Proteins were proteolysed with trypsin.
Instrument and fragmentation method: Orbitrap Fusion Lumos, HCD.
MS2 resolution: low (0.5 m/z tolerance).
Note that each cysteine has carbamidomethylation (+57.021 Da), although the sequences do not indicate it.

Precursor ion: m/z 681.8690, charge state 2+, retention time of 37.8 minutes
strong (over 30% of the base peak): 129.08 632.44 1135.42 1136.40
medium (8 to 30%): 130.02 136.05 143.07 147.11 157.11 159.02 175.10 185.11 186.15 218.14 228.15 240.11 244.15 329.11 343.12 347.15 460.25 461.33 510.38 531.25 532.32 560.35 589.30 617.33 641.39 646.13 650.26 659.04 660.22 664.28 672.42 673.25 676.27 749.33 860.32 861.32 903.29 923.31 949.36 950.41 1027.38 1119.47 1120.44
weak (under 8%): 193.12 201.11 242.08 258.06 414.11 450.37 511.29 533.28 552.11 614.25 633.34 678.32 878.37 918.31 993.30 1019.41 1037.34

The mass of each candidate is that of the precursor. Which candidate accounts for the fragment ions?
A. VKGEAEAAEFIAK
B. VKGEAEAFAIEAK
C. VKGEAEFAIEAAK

Option B. b and y ion matches: 12 for A, 16 for B and 11 for C.

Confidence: 99%
Assignments:
- y1-H2O, 129.08
- y1, 147.11
- y2-NH3, 201.11
- y2, 218.14
- b2, 228.15
- y3-H2O, 329.11
- y3, 347.15
- b4, 414.11
- y4, 460.25
- y5, 531.25
- b6, 614.25
- y12²⁺, 632.44
- y6, 678.32
- y7, 749.33
- y8-H2O, 860.32
- y8, 878.37
- b9, 903.29
- y9, 949.36
- y9 iso1, 950.41
- y11, 1135.42
- y11 iso1, 1136.40